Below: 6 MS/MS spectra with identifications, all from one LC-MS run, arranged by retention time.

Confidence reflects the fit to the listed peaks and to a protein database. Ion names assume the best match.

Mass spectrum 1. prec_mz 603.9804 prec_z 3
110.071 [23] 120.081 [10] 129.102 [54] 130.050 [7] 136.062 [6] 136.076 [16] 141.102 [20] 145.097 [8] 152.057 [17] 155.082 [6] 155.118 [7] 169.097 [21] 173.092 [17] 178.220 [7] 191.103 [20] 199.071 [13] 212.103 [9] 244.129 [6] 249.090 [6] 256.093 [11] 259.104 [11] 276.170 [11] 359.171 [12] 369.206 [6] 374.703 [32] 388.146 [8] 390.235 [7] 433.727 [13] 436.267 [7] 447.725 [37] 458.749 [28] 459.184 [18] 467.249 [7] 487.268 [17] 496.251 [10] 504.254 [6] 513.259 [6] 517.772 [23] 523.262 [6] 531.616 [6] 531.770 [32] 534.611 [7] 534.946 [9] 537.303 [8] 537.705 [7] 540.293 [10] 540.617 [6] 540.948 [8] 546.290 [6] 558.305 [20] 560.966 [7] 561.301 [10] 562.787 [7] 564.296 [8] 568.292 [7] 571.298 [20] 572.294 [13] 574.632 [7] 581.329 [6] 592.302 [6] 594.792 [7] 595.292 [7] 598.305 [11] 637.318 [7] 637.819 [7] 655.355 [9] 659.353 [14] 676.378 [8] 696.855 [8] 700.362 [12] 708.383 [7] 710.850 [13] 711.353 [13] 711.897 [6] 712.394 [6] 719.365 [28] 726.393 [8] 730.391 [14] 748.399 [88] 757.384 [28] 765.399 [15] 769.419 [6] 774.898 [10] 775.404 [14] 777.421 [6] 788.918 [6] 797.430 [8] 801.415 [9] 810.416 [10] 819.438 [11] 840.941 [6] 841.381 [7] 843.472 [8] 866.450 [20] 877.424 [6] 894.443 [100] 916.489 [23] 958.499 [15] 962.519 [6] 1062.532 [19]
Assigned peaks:
* 191.103 = y2 +TA
* 390.235 = y4 +KA
* 537.303 = y5 +F
* 748.399 = y7 +PN
* 374.703 = y7++
* 819.438 = y8 +A
* 916.489 = y9 +P
* 458.749 = y9++
* 676.378 = y13++
* 711.897 = y14++ +A
* 797.430 = y16++ +GN
* 840.941 = y17++ +S
* 560.966 = y17+++
* 130.050 = b1 +(ac)-S
* 388.146 = b4 +SGN
* 459.184 = b5 +A
* 700.362 = b7 +KI
* 757.384 = b8 +G
* 894.443 = b9 +H
* 447.725 = b9++
* 496.251 = b10++ +P
* 1062.532 = b11 +A
* 531.770 = b11++
* 637.318 = b13++ +PN
* 710.850 = b14++ +F
* 774.898 = b15++ +K
* 810.416 = b16++ +A
* 173.092 = y2-H2O
* 244.129 = y3-H2O
* 730.391 = y7-H2O
* 788.918 = y16-NH3++
* 199.071 = b2-H2O
* 256.093 = b3-H2O
* 877.424 = b9-NH3
* 523.262 = b11-NH3++
* 866.450 = a9
* 598.305 = precursor-NH3+++
* 141.102 = int. PA-CO
* 169.097 = int. PA
* 212.103 = int. PN
* 259.104 = int. SGN
* 276.170 = int. FK
* 359.171 = int. PNF
* 436.267 = int. KIGH
* 487.268 = int. PNFK
* 558.305 = int. PNFKA
* 655.355 = int. PAPNFK
* 659.353 = int. PNFKAT
* 110.071 = Imm-H
* 120.081 = Imm-F
* 561.301 = y17+++ 13C
* 637.819 = b13++ 13C
* 711.353 = b14++ 13C
* 712.394 = y14++ 13C
* 775.404 = b15++ 13C
Leading candidate: (ac)-SSGNAKIGHPAPNFKATA
Reliability: almost certain
Runners-up: n/a

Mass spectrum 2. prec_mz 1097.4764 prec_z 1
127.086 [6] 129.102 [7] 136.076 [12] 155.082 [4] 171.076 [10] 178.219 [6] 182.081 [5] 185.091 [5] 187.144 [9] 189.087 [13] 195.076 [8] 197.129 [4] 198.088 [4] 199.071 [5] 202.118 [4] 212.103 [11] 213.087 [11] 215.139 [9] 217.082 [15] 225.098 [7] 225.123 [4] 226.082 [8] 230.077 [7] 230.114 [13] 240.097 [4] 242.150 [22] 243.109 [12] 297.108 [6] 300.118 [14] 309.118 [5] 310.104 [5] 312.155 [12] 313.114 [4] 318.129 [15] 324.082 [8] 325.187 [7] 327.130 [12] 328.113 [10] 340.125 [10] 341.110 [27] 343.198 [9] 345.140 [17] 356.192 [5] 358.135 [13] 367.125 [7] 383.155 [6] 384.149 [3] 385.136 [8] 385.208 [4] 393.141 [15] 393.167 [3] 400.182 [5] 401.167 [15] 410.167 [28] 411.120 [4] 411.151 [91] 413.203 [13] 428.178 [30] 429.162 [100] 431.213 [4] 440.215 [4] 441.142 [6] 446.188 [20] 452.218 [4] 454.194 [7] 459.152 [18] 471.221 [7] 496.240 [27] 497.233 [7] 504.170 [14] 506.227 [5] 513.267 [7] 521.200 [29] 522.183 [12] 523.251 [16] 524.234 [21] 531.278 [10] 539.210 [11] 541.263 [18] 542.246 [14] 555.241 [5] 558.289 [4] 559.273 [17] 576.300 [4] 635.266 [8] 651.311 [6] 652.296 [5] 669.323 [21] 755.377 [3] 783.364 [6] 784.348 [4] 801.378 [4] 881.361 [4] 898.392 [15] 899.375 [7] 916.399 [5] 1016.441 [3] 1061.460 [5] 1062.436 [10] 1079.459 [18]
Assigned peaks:
* 182.081 = y1 +Y
* 297.108 = y2 +D
* 411.151 = y3 +N
* 539.210 = y4 +Q
* 652.296 = y5 +L
* 230.114 = b2 +QT
* 345.140 = b3 +D
* 446.188 = b4 +T
* 559.273 = b5 +L
* 801.378 = b7 +QN
* 916.399 = b8 +D
* 393.141 = y3-H2O
* 521.200 = y4-H2O
* 522.183 = y4-NH3
* 635.266 = y5-NH3
* 428.178 = b4-H2O
* 429.162 = b4-NH3
* 541.263 = b5-H2O
* 542.246 = b5-NH3
* 669.323 = b6-H2O
* 783.364 = b7-H2O
* 784.348 = b7-NH3
* 898.392 = b8-H2O
* 899.375 = b8-NH3
* 202.118 = a2
* 531.278 = a5
* 1079.459 = precursor-H2O
* 187.144 = int. TL-CO
* 189.087 = int. TD-CO
* 197.129 = int. TL-H2O
* 199.071 = int. TD-H2O
* 215.139 = int. TL
* 217.082 = int. TD
* 230.077 = int. ND
* 242.150 = int. LQ
* 243.109 = int. QN
* 300.118 = int. TDT-H2O
* 318.129 = int. TDT
* 325.187 = int. TLQ-H2O
* 343.198 = int. TLQ
* 356.192 = int. LQN
* 358.135 = int. QND
* 431.213 = int. TDTL
* 471.221 = int. LQND
* 136.076 = Imm-Y
Leading candidate: QTDTLQNDY
Reliability: almost certain
Runners-up: n/a

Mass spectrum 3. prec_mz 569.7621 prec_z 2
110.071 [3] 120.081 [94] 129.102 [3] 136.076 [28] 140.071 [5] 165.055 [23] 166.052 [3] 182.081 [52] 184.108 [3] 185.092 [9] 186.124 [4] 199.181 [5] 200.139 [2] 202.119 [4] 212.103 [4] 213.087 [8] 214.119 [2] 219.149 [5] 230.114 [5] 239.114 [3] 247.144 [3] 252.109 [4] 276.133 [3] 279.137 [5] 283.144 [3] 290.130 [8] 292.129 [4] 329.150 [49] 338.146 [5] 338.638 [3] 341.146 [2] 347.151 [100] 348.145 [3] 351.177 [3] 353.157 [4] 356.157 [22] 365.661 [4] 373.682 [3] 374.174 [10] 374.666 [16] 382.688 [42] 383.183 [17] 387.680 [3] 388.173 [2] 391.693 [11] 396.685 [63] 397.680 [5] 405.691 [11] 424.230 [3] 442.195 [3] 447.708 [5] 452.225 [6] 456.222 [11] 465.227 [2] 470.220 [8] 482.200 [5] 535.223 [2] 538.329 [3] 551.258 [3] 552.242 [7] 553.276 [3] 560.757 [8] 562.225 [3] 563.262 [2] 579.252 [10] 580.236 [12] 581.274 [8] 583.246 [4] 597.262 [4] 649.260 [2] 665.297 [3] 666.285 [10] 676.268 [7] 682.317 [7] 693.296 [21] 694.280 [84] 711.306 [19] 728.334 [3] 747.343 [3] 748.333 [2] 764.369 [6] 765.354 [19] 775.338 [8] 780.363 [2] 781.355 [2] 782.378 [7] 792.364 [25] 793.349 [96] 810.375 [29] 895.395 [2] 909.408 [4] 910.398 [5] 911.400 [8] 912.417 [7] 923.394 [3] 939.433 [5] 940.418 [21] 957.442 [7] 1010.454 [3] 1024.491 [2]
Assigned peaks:
* 182.081 = y1 +Y
* 329.150 = y2 +F
* 780.363 = y6
* 909.408 = y7 +E
* 1010.454 = y8 +T
* 230.114 = b2 +QT
* 597.262 = b5 +ETH
* 711.306 = b6 +N
* 356.157 = b6++
* 810.375 = b7 +V
* 405.691 = b7++
* 957.442 = b8 +F
* 212.103 = b2-H2O
* 213.087 = b2-NH3
* 341.146 = b3-H2O
* 442.195 = b4-H2O
* 579.252 = b5-H2O
* 580.236 = b5-NH3
* 290.130 = b5-H2O++
* 693.296 = b6-H2O
* 694.280 = b6-NH3
* 347.151 = b6-H2O++
* 792.364 = b7-H2O
* 793.349 = b7-NH3
* 396.685 = b7-H2O++
* 939.433 = b8-H2O
* 940.418 = b8-NH3
* 470.220 = b8-H2O++
* 202.119 = a2
* 782.378 = a7
* 560.757 = precursor-H2O++
* 186.124 = int. NV-CO
* 214.119 = int. NV
* 219.149 = int. VF-CO
* 239.114 = int. TH
* 247.144 = int. VF
* 252.109 = int. HN
* 351.177 = int. HNV
* 353.157 = int. THN
* 452.225 = int. THNV
* 482.200 = int. ETHN
* 110.071 = Imm-H
* 120.081 = Imm-F
* 136.076 = Imm-Y
Leading candidate: QTETHNVFY
Reliability: almost certain
Runners-up: n/a

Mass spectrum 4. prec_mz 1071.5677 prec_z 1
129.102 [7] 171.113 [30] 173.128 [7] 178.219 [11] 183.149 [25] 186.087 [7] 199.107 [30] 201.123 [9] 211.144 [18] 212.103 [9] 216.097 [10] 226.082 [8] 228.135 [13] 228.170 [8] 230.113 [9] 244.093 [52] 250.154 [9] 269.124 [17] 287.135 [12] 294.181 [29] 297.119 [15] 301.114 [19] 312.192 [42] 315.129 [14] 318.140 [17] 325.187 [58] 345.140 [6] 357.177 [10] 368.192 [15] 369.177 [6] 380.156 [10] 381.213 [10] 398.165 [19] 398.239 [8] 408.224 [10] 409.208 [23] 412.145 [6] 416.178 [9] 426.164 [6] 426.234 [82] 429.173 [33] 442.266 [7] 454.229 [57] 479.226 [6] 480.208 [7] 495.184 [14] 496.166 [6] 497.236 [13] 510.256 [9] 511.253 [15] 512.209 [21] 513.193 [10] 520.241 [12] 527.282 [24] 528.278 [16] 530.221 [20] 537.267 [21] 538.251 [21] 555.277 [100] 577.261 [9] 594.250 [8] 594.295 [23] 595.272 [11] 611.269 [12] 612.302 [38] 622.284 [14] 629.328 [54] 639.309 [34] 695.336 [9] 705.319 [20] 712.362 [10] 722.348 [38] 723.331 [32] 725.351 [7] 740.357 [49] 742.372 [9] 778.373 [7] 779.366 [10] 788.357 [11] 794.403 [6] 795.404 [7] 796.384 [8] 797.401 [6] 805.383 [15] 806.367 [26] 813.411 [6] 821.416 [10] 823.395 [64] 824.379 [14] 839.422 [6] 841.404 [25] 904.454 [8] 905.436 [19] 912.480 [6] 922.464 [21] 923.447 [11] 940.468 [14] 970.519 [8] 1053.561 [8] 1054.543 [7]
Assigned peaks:
* 970.519 = y9
* 199.107 = b2 +TP
* 312.192 = b3 +I
* 426.234 = b4 +N
* 555.277 = b5 +E
* 612.302 = b6 +G
* 740.357 = b7 +Q
* 841.404 = b8 +T
* 940.468 = b9 +V
* 442.266 = y4-H2O
* 742.372 = y7-H2O
* 537.267 = b5-H2O
* 538.251 = b5-NH3
* 595.272 = b6-NH3
* 722.348 = b7-H2O
* 723.331 = b7-NH3
* 823.395 = b8-H2O
* 824.379 = b8-NH3
* 922.464 = b9-H2O
* 923.447 = b9-NH3
* 171.113 = a2
* 398.239 = a4
* 527.282 = a5
* 712.362 = a7
* 813.411 = a8
* 912.480 = a9
* 1053.561 = precursor-H2O
* 1054.543 = precursor-NH3
* 269.124 = int. GQT-H2O
* 287.135 = int. GQT
* 297.119 = int. EGQ-H2O
* 301.114 = int. NEG
* 315.129 = int. EGQ
* 325.187 = int. PIN
* 357.177 = int. INE
* 416.178 = int. EGQT
* 429.173 = int. NEGQ
* 454.229 = int. PINE
* 511.253 = int. PINEG
* 639.309 = int. PINEGQ
Leading candidate: TPINEGQTVL
Reliability: almost certain
Runners-up: n/a

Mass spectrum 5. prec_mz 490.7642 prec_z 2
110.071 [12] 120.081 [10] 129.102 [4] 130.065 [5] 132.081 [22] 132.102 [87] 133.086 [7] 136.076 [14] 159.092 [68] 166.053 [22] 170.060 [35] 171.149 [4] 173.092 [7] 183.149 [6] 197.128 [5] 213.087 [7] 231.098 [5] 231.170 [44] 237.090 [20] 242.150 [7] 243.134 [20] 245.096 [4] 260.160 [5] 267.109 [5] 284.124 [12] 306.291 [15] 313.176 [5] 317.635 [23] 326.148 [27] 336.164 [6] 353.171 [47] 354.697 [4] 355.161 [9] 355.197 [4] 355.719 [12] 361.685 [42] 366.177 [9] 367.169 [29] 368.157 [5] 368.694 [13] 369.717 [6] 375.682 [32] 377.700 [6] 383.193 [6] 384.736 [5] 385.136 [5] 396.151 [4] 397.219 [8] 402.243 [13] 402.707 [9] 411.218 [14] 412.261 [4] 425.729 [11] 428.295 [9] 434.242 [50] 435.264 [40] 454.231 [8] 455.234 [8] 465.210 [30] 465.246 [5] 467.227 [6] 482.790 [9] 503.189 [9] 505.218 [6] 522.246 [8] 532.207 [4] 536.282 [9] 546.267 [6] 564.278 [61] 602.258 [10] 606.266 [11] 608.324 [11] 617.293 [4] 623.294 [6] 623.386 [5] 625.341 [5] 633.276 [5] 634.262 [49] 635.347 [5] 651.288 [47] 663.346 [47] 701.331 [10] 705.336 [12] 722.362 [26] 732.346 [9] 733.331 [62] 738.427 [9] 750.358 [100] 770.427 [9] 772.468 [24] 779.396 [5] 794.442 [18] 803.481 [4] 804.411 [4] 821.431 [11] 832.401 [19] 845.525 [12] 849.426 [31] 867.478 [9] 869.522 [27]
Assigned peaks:
* 132.102 = y1 +L
* 231.170 = y2 +V
* 794.442 = y7
* 522.246 = b4
* 651.288 = b5 +E
* 326.148 = b5++
* 750.358 = b6 +V
* 375.682 = b6++
* 849.426 = b7 +V
* 633.276 = b5-H2O
* 732.346 = b6-H2O
* 623.294 = a5
* 722.362 = a6
* 821.431 = a7
* 336.164 = int. PTH
* 366.177 = int. HEV
* 368.157 = int. THE
* 465.210 = int. PTHE
* 465.246 = int. HEVV
* 467.227 = int. THEV
* 564.278 = int. PTHEV
* 663.346 = int. PTHEVV
* 110.071 = Imm-H
* 159.092 = Imm-W
Leading candidate: WPTHEVVL
Reliability: almost certain
Runners-up: n/a
Probably co-isolated: IPM(ox)IIHQL, charge 2, m/z 490.78; its peaks: y2 260.160, y3 397.219, y5 623.386, y6 770.427, y7 867.478

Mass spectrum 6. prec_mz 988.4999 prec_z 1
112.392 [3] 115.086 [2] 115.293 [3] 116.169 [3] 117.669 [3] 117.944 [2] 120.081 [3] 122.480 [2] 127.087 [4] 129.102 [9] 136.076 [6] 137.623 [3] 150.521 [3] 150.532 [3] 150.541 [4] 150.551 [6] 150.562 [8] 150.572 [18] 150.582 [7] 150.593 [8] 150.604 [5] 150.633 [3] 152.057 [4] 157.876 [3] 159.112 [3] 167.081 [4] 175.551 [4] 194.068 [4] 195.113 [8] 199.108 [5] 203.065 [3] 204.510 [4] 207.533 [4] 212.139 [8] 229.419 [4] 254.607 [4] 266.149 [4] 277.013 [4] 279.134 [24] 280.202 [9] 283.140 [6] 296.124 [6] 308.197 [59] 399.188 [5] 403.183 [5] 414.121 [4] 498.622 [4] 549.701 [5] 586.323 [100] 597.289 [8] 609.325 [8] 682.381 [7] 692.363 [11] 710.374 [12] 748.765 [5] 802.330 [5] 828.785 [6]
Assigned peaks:
* 279.134 = y2 +PY
* 586.323 = y5 +PPL
* 403.183 = b4
* 597.289 = b6 +PP
* 710.374 = b7 +L
* 692.363 = b7-H2O
* 159.112 = a2
* 682.381 = a7
* 308.197 = int. PPL
* 136.076 = Imm-Y
Leading candidate: SVDTPPLPY
Reliability: highly likely
Runners-up: n/a

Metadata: Species sampled: Homo sapiens. Sample conditions: extract: HLA-I bound peptides (immunoprecipitation). A protease was not used on the sample before the peptides were measured. Spectra were recorded on Orbitrap Fusion Lumos using HCD fragmentation.